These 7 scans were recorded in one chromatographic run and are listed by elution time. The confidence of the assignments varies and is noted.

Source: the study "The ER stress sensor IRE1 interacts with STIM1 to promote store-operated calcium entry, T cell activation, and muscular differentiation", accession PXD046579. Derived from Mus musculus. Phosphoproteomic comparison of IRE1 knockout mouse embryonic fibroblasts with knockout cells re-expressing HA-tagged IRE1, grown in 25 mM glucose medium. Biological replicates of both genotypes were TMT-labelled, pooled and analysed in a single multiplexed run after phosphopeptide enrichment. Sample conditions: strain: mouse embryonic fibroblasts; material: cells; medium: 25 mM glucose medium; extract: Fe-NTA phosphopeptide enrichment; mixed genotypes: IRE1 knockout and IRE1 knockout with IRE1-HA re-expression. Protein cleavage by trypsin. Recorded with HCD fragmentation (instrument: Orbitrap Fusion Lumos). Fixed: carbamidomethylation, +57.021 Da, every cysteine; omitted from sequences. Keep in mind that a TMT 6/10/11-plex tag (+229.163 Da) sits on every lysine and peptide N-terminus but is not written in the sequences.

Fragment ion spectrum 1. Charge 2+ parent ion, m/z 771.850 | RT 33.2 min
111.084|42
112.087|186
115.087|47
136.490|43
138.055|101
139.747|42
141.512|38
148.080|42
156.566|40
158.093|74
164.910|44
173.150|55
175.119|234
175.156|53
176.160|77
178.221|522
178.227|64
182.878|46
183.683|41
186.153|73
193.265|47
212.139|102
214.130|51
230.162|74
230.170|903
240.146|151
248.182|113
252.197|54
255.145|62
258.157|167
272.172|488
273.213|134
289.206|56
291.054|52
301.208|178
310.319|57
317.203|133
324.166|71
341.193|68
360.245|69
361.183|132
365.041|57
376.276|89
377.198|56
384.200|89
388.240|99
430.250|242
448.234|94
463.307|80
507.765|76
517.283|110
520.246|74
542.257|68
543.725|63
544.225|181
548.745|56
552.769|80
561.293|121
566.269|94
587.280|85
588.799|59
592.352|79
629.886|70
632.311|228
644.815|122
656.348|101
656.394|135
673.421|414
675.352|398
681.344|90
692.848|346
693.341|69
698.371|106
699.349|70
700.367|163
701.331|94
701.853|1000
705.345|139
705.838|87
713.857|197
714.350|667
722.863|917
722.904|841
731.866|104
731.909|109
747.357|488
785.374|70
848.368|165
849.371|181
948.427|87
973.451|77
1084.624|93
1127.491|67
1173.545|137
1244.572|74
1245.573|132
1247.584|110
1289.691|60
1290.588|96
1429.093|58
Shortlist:
1. AEMADSNRS[+79.9663]PR (99%)
Interpreted peaks: [(112.087, "immonium R-17"), (158.093, "y1-17"), (175.119, "y1"), (230.170, "cleaved tag"), (255.145, "y2-17"), (272.172, "y2"), (273.213, "a1"), (301.208, "b1"), (341.193, "y3-98"), (430.250, "b2"), (552.769, "b8^2"), (561.293, "b3"), (587.280, "b9-98^2"), (698.371, "y6-98"), (722.863, "p-98^2"), (747.357, "b5"), (948.427, "b7"), (1173.545, "b9-98")]

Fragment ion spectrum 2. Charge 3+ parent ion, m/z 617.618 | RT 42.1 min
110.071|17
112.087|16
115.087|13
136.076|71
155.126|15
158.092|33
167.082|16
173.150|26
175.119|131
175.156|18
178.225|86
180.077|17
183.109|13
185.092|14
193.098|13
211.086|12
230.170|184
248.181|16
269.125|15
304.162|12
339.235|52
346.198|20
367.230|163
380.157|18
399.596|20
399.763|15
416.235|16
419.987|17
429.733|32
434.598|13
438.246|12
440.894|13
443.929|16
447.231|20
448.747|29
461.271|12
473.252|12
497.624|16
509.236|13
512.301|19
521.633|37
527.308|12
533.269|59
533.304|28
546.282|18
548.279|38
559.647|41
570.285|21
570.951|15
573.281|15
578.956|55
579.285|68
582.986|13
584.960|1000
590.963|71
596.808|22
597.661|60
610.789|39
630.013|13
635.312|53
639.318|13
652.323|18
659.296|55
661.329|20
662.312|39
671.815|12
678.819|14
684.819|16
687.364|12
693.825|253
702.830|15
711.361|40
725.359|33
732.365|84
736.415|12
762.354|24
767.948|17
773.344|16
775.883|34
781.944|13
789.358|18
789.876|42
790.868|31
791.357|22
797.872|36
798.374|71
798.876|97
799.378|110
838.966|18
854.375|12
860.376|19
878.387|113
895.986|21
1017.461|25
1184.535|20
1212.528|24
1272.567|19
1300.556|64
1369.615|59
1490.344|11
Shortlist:
1. HPS[+79.9663]WRSEETQER (99%)
Interpreted peaks: [(110.071, "immonium H"), (112.087, "immonium R-17"), (158.092, "y1-17"), (175.119, "y1"), (230.170, "cleaved tag"), (304.162, "y2"), (339.235, "a1"), (367.230, "b1"), (438.246, "b5-98^2"), (509.236, "y8-17^2"), (533.269, "y4"), (533.304, "b3-98"), (546.282, "b7-98^2"), (584.960, "p-98^3"), (610.789, "y9^2"), (661.329, "b9-98^2"), (662.312, "y5"), (693.825, "y11-98^2"), (725.359, "b10-98^2"), (773.344, "y6-18"), (789.876, "b11-98^2"), (791.357, "y6"), (860.376, "y7-18"), (878.387, "y7"), (1017.461, "y8-17")]

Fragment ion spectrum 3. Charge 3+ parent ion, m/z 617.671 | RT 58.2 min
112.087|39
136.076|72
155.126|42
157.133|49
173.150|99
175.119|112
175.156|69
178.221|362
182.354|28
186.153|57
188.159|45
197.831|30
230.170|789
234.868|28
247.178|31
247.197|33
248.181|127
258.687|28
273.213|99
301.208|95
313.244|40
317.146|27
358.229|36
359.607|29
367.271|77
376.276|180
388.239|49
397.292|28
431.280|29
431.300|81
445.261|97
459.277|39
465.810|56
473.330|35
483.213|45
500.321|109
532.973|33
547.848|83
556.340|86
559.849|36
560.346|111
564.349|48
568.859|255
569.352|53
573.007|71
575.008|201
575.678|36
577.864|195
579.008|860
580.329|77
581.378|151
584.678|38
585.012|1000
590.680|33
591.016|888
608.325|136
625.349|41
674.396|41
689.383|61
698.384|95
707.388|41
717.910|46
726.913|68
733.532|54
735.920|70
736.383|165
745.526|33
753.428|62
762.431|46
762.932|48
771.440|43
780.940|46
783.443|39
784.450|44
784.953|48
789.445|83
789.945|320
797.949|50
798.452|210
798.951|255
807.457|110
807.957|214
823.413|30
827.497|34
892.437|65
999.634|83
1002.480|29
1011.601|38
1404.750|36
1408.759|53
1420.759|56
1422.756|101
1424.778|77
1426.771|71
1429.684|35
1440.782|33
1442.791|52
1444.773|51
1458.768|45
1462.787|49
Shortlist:
1. ASGYQSS[+79.9663]QKK (98%)
Interpreted peaks: [(136.076, "immonium Y"), (230.170, "cleaved tag"), (273.213, "a1"), (301.208, "b1"), (367.271, "y2^2"), (376.276, "y1"), (388.239, "b2"), (431.300, "y3^2"), (445.261, "b3"), (465.810, "y4-98^2"), (580.329, "a4"), (585.012, "p-98^3"), (608.325, "b4"), (689.383, "b9-98^2"), (726.913, "y9-98^2"), (733.532, "y2"), (736.383, "b5"), (823.413, "b6"), (892.437, "b7-98")]

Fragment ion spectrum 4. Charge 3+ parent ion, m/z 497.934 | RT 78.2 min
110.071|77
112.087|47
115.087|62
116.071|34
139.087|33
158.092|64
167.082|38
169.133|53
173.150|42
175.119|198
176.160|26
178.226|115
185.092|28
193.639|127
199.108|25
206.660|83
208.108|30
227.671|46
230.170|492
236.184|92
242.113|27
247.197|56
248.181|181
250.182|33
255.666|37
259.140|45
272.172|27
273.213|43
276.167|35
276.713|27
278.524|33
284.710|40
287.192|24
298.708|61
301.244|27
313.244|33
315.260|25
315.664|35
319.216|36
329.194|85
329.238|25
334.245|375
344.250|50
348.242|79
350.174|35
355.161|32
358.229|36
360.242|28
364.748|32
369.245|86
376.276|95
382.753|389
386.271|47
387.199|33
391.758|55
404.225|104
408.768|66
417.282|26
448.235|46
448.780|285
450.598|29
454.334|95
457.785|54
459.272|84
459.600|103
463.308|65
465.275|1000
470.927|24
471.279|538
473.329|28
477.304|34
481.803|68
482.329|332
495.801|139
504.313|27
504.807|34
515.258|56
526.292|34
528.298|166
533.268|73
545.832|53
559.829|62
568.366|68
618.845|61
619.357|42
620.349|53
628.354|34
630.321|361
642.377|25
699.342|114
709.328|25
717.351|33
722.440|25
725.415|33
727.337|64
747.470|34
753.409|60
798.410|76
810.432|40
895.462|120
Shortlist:
1. RIPVS[+79.9663]PEQTR (99%)
Interpreted peaks: [(112.087, "immonium R-17"), (158.092, "y1-17"), (175.119, "y1"), (193.639, "b1^2"), (230.170, "cleaved tag"), (250.182, "b2^2"), (259.140, "y2-17"), (276.167, "y2"), (298.708, "b3^2"), (315.664, "y5^2"), (348.242, "b4^2"), (350.174, "y6-98^2"), (355.161, "internal PEQ"), (382.753, "b5-98^2"), (386.271, "b1"), (387.199, "y3-17"), (404.225, "y3"), (448.235, "y8-98^2"), (465.275, "p-98^3"), (482.329, "b2-17"), (495.801, "b7-98^2"), (515.258, "y4-18"), (533.268, "y4"), (559.829, "b8-98^2"), (630.321, "y5"), (699.342, "y6-98"), (798.410, "y7-98"), (895.462, "y8-98")]

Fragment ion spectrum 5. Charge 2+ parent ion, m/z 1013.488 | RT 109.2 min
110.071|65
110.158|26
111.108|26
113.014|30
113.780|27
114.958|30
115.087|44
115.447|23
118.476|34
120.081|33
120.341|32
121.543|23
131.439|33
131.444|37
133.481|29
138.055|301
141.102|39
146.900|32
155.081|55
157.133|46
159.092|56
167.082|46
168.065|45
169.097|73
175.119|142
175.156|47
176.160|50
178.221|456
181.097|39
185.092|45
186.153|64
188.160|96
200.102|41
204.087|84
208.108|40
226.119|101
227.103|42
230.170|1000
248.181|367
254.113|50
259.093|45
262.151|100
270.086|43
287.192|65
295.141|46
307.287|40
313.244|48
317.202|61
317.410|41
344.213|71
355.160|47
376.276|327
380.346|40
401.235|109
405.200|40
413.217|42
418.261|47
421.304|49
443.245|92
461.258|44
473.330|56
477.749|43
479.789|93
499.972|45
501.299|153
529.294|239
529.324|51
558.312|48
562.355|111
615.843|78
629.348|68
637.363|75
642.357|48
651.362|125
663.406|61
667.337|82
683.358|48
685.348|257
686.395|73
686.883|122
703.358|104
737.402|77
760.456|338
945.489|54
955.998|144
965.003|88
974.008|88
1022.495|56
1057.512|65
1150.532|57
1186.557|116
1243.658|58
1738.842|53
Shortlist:
1. GGGQSS[+79.9663]PQEEPTWK (65%)
2. GGGQS[+79.9663]SPQEEPTWK (25%)
3. GGGQSSPQEEPT[+79.9663]WK (5%)
Interpreted peaks (best match): [(159.092, "immonium W"), (230.170, "cleaved tag"), (287.192, "b1"), (344.213, "b2"), (355.160, "internal PQE"), (376.276, "y1"), (401.235, "b3"), (501.299, "a4"), (529.294, "b4"), (562.355, "y2"), (663.406, "y3"), (685.348, "b6-98"), (760.456, "y4"), (1243.658, "y8")]

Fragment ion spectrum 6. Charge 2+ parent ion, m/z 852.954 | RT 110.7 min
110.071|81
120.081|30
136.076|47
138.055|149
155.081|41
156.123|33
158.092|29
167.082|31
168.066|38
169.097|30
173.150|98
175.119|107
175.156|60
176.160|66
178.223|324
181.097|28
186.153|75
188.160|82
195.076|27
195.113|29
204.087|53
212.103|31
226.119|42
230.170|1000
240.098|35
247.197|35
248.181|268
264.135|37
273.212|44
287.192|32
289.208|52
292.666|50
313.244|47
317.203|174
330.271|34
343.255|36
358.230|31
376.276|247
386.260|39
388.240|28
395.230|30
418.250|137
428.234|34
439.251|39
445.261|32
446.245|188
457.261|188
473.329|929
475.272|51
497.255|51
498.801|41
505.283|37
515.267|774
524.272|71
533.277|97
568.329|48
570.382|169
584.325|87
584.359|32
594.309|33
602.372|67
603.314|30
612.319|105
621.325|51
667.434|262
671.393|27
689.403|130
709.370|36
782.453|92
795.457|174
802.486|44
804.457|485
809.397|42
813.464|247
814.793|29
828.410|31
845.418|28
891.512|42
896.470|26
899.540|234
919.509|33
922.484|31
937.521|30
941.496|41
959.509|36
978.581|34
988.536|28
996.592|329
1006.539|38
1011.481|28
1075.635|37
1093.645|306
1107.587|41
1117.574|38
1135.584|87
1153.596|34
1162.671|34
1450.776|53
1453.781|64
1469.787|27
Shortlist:
1. GTS[+79.9663]PGSELPPPK (55%)
2. GTSPGS[+79.9663]ELPPPK (40%)
Interpreted peaks (best match): [(230.170, "cleaved tag"), (287.192, "b1"), (376.276, "y1"), (388.240, "b2"), (457.261, "b3-98"), (473.329, "y2"), (498.801, "y7^2"), (570.382, "y3"), (667.434, "y4"), (978.581, "y7-18"), (996.592, "y7")]

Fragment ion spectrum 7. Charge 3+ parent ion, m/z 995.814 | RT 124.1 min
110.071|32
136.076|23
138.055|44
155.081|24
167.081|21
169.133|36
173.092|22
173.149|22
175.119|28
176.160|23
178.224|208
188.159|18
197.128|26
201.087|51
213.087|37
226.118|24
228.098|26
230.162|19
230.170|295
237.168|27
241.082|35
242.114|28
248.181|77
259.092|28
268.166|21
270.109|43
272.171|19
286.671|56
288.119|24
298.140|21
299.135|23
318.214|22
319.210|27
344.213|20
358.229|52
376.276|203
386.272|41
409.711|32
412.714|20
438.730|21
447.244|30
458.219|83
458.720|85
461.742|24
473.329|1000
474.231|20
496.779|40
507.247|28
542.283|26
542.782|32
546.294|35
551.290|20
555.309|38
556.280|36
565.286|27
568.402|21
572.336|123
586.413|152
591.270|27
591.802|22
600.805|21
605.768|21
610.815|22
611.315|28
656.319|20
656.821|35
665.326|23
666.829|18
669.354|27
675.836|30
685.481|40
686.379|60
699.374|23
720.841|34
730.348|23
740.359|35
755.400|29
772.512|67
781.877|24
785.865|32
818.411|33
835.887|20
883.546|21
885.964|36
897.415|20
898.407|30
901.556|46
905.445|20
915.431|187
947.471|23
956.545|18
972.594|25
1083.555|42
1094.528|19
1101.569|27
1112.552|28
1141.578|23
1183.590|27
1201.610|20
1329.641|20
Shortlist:
1. RADNCS[+79.9663]PVAEEETTGSAESVLPK (95%)
Interpreted peaks: [(169.133, "internal PV-28"), (173.092, "internal AE-28"), (197.128, "internal PV"), (201.087, "internal AE"), (230.170, "cleaved tag"), (237.168, "y2^2"), (241.082, "internal EE-18"), (259.092, "internal EE"), (268.166, "internal PVA"), (270.109, "internal SAE-18"), (286.671, "b3^2"), (288.119, "internal SAE"), (376.276, "y1"), (386.272, "b1"), (458.219, "b6-98^2"), (458.720, "b6-98^2 13C"), (473.329, "y2"), (555.309, "b3-17"), (556.280, "b8-98^2"), (568.402, "y3-18"), (572.336, "b3"), (586.413, "y3"), (591.802, "b9-98^2"), (656.319, "b10-98^2"), (669.354, "b4-17"), (685.481, "y4"), (686.379, "b4"), (720.841, "b11-98^2"), (772.512, "y5"), (835.887, "b13-98^2"), (883.546, "y6-18"), (901.556, "y6"), (915.431, "b6-98"), (972.594, "y7")]